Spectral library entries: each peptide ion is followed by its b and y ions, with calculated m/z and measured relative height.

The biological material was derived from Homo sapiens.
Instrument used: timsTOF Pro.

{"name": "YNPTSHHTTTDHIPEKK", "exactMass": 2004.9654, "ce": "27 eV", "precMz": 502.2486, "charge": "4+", "mz": [275.2078, 278.1135, 404.2504, 476.2140, 484.2640, 501.3031, 563.2460, 585.3117, 614.3872, 696.8000, 700.3049, 816.4105, 837.3638, 866.4730, 938.4115, 967.5208, 1068.5684], "I": [42, 60, 28, 42, 45, 100, 47, 70, 47, 57, 59, 40, 36, 29, 7, 37, 29], "ann": ["y2", "b2", "y3", "b4", "y8 2+", "y4", "b5", "y10 2+", "y5", "b12 2+", "b6", "y14 2+", "b7", "y7", "b8", "y8", "y9"]}

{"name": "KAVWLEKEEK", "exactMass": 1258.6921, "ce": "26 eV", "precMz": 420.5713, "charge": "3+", "mz": [276.1554, 388.2134, 405.1980, 428.2580, 481.2531, 485.2871, 533.2930, 557.3006, 566.3058, 598.3712, 662.3356, 775.4196, 961.4989, 1060.5674], "I": [100, 69, 62, 74, 87, 23, 93, 90, 60, 87, 51, 63, 90, 40], "ann": ["y2", "y6 2+", "y3", "b7 2+", "y7 2+", "b4", "y4", "b9 2+", "y9 2+", "b5", "y5", "y6", "y7", "y8"]}

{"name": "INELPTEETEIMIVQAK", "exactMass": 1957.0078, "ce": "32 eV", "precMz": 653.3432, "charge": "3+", "mz": [228.1343, 345.2044, 346.2085, 357.1768, 401.7464, 445.2769, 470.2609, 558.3610, 567.3137, 668.3614, 689.4015, 744.8843, 797.4039, 801.4264, 802.4855, 926.4465, 931.5281, 1027.4943, 1032.5758, 1156.5369, 1269.6208, 1391.7086], "I": [58, 55, 50, 100, 28, 66, 87, 91, 36, 40, 79, 60, 52, 15, 42, 50, 30, 46, 6, 36, 38, 27], "ann": ["b2", "y6 2+", "y3", "b3", "y7 2+", "y4", "b4", "y5", "b5", "b6", "y6", "y13 2+", "b7", "y14 2+", "y7", "b8", "y8", "b9", "y9", "b10", "b11", "y12"]}

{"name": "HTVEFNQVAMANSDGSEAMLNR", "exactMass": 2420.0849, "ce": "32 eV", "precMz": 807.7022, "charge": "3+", "mz": [289.1619, 307.6503, 402.2459, 428.7010, 439.2134, 467.2249, 478.2352, 513.7538, 533.2864, 579.2740, 597.2644, 604.3235, 614.2933, 614.7926, 671.8141, 715.3301, 728.3362, 733.3661, 733.8218, 801.3543, 820.3982, 856.3948, 877.4196, 909.3916, 944.9102, 955.4632, 992.4466, 1026.5004, 1079.4786, 1157.5408, 1193.5215, 1264.5586, 1395.5991, 1466.6362], "I": [39, 46, 27, 42, 50, 31, 100, 51, 36, 91, 35, 21, 16, 27, 20, 29, 17, 17, 62, 15, 25, 57, 33, 30, 40, 22, 25, 17, 24, 20, 15, 30, 17, 4], "ann": ["y2", "b5 2+", "y3", "b7 2+", "y8 2+", "b4", "b8 2+", "b9 2+", "y4", "b10 2+", "y11 2+", "y5", "b5", "b11 2+", "b12 2+", "b13 2+", "b6", "y6", "y14 2+", "b15 2+", "y7", "b7", "y8", "b17 2+", "b18 2+", "b8", "y9", "b9", "y10", "b10", "y11", "y12", "y13", "y14"]}

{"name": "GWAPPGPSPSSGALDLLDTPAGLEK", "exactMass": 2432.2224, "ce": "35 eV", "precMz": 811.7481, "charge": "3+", "mz": [315.1452, 509.2507, 614.3508, 715.3985, 830.4254, 943.5095, 1060.0496, 1377.6433], "I": [71, 88, 56, 76, 85, 65, 100, 19], "ann": ["b3", "b5", "y6", "y7", "y8", "y9", "y22 2+", "b15"]}

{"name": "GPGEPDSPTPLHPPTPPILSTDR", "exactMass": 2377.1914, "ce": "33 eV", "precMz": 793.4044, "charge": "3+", "mz": [341.1456, 438.1983, 449.7533, 548.8035, 553.2253, 591.3097, 597.3299, 665.8593, 789.3834, 801.4465, 869.9780, 898.4993, 913.4940, 1019.5338, 1096.5997, 1193.6525], "I": [69, 67, 85, 61, 100, 57, 47, 79, 44, 53, 79, 24, 74, 87, 39, 49], "ann": ["b4", "b5", "y8 2+", "y10 2+", "b6", "y5", "y11 2+", "y12 2+", "b16 2+", "y7", "y16 2+", "y8", "y17 2+", "y19 2+", "y10", "y11"]}

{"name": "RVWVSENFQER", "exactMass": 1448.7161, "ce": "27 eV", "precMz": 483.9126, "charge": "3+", "mz": [304.1616, 432.2201, 442.2561, 541.3245, 579.2885, 628.3566, 638.3094, 693.3315, 757.3992, 822.3741, 871.4421, 909.4061], "I": [59, 82, 37, 100, 50, 60, 39, 33, 33, 52, 73, 26], "ann": ["y2", "y3", "b3", "b4", "y4", "b5", "b10 2+", "y5", "b6", "y6", "b7", "y7"]}

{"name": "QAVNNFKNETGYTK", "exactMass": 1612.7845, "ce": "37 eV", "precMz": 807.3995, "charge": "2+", "mz": [411.2238, 468.2453, 527.2573, 569.2930, 674.3256, 698.3356, 812.3785, 1087.5419, 1315.6277], "I": [100, 35, 24, 46, 26, 31, 31, 35, 27], "ann": ["y3", "y4", "b5", "y5", "b6", "y6", "y7", "y9", "y11"]}

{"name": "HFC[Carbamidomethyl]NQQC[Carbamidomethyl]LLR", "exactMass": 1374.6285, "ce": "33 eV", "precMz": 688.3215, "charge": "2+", "mz": [285.1346, 445.1653, 559.2082, 561.3177, 687.2668, 689.3763, 815.3253, 817.4349, 931.4778, 975.3560, 1091.5084, 1238.5769], "I": [100, 63, 53, 26, 67, 100, 82, 55, 69, 63, 72, 60], "ann": ["b2", "b3", "b4", "y4", "b5", "y5", "b6", "y6", "y7", "b7", "y8", "y9"]}

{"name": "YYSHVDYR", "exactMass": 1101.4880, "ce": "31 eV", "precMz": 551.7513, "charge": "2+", "mz": [338.1823, 453.2092, 551.2249, 552.2776, 689.3365, 776.3686, 939.4319], "I": [58, 74, 90, 47, 100, 70, 84], "ann": ["y2", "y3", "b4", "y4", "y5", "y6", "y7"]}

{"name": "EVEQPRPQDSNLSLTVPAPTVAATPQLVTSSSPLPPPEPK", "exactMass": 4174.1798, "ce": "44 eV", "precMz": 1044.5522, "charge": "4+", "mz": [229.1183, 284.1605, 332.6869, 373.2082, 470.2609, 486.2195, 540.2595, 567.3137, 568.3033, 583.7755, 664.3665, 697.3389, 739.3734, 740.8550, 797.3970, 837.4590, 847.9208, 874.5033, 897.4550, 961.5353, 981.5000, 1008.5543, 1048.5674, 1080.5502, 1107.6045, 1135.5994, 1165.6030, 1191.6494, 1236.6471, 1251.6454, 1291.7074, 1335.7155, 1393.6707, 1673.9109], "I": [44, 45, 55, 20, 100, 31, 17, 60, 50, 53, 49, 40, 28, 38, 43, 61, 27, 10, 45, 25, 38, 40, 20, 31, 20, 46, 37, 34, 18, 38, 14, 14, 11, 29], "ann": ["b2", "y5 2+", "y6 2+", "y3", "y4", "b4", "b9 2+", "y5", "y11 2+", "b10 2+", "y6", "b12 2+", "b6", "b13 2+", "b14 2+", "y16 2+", "b15 2+", "y8", "b16 2+", "y9", "b18 2+", "y20 2+", "y10", "b20 2+", "y22 2+", "y11", "b22 2+", "y24 2+", "y12", "b24 2+", "y26 2+", "y13", "b12", "y16"]}

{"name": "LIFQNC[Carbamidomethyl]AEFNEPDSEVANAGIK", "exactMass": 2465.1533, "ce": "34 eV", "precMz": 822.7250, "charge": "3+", "mz": [227.1754, 317.2183, 374.2438, 388.2554, 502.2984, 502.3024, 550.7828, 573.3355, 615.3041, 616.3453, 672.3255, 672.4039, 745.8597, 776.3760, 801.4465, 845.8996, 847.4131, 888.4785, 976.4557, 982.9384, 1003.5055, 1100.5582, 1123.5240, 1229.6008, 1237.5670, 1366.6096], "I": [12, 18, 13, 18, 7, 11, 100, 11, 15, 8, 17, 14, 18, 15, 8, 9, 8, 10, 14, 6, 7, 7, 8, 9, 6, 3], "ann": ["b2", "y3", "b3", "y4", "y5", "b4", "y11 2+", "y6", "y12 2+", "b5", "y13 2+", "y7", "y14 2+", "b6", "y8", "y16 2+", "b7", "y9", "b8", "y18 2+", "y10", "y11", "b9", "y12", "b10", "b11"]}

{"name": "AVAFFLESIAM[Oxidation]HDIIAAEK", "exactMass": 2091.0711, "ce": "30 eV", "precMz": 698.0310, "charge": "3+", "mz": [276.1554, 347.1925, 389.2183, 418.2296, 536.2867, 557.7817, 649.3708, 722.3610, 778.9031, 852.4373, 961.4901, 1043.5190, 1227.6401, 1314.6722], "I": [63, 46, 57, 84, 73, 54, 15, 52, 33, 100, 93, 53, 45, 54], "ann": ["y2", "y3", "b4", "y4", "b5", "y10 2+", "b6", "y13 2+", "y14 2+", "y15 2+", "y17 2+", "y9", "y11", "y12"]}

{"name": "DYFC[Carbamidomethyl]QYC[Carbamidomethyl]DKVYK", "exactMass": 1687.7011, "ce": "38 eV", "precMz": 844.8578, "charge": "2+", "mz": [279.0975, 310.1761, 586.1966, 652.3665, 714.2552, 812.3971, 975.4604, 1103.5190, 1280.4711], "I": [53, 59, 25, 26, 16, 100, 32, 39, 6], "ann": ["b2", "y2", "b4", "y5", "b5", "y6", "y7", "y8", "b9"]}